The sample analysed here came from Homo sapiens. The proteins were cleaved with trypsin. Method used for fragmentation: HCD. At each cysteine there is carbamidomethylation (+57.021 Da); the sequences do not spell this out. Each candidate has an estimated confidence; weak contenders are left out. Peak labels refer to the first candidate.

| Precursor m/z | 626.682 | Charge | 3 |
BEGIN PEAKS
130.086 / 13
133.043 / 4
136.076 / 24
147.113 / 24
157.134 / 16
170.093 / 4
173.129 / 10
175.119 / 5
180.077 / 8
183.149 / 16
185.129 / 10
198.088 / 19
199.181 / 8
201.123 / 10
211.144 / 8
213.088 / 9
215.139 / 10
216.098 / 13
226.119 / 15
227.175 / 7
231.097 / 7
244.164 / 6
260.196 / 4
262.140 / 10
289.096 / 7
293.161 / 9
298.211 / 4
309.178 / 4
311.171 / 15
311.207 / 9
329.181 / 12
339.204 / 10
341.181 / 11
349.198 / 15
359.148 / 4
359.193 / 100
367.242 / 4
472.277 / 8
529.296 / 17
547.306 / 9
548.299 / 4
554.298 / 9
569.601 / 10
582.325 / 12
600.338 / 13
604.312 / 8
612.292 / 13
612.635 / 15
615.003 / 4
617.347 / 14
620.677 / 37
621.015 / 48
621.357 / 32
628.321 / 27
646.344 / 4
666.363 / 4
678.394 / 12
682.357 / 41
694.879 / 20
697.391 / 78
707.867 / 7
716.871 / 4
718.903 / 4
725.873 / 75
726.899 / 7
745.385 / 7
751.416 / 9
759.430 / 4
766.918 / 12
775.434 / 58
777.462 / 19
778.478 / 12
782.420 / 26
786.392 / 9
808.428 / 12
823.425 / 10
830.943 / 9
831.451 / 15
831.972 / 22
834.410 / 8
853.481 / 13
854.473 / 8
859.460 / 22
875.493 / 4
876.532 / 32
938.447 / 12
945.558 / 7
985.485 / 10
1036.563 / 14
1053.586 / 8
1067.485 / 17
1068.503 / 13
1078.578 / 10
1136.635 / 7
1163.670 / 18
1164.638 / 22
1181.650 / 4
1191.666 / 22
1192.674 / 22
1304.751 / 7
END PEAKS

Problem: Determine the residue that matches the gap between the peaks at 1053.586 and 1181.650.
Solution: Gap: 128.064 | Match: glutamine (Q) | Residue mass: 128.059

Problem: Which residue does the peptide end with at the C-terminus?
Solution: K (lysine).

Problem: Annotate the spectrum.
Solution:
ion	m/z
y1-NH3	130.086
imm. C(cam)	133.043
y1	147.113
internal SL-CO	173.129
internal LP-CO	183.149
b2-H2O	198.088
internal SL	201.123
internal LP	211.144
internal PD	213.088
b2	216.098
internal QP	226.119
y2	262.140
internal CQ	289.096
b3-H2O	311.171
b3	329.181
b6-H2O++	339.204
y3-H2O	341.181
y7++	349.198
y3	359.193
y4	472.277
y5	529.296
y6-H2O	582.325
y6	600.338
p-H2O+++	620.677
p-NH3+++	621.015
b12-H2O++	666.363
b6-NH3	678.394
b13-H2O++	694.879
y7	697.391
y13++	726.899
b14-H2O++	751.416
y14-NH3++	766.918
y14++	775.434
b7-NH3	777.462
y8-NH3	808.428
y15++	831.972
y16++	875.493
b8-NH3	876.532
y9	985.485
b9-NH3	1036.563
b9	1053.586
b10-NH3	1164.638
b10	1181.650

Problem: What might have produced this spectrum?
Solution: {"QSLPLRVVCQPAGLPDK": "firm"}

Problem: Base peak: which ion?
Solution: Assignment for m/z 359.193: y3, i.e. the last 3 residues (PDK), charge 1+.

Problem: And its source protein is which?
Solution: Ubiquitin carboxyl-terminal hydrolase 34 (USP34, Q70CQ2), residues 1207 to 1223.